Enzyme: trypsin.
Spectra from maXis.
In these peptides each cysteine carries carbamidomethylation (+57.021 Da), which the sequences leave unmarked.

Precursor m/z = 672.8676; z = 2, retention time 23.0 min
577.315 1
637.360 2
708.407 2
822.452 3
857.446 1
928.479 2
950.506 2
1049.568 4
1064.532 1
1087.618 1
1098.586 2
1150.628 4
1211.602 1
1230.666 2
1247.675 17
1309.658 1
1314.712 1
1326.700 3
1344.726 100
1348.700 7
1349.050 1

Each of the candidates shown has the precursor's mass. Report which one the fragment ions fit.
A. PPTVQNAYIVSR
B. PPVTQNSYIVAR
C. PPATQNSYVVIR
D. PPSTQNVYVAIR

Candidate A: PPTVQNAYIVSR. Number of matched b and y ions: 7 for A, 5 for B, 2 for C and 2 for D.

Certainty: 99%
Peak labels: y5+ = 637.360; y6+ = 708.407; y7+ = 822.452; y8+ = 950.506; y9+ = 1049.568; y10+ = 1150.628; y11+ = 1247.675; y11-NH3+ = 1230.666; p+ = 1344.726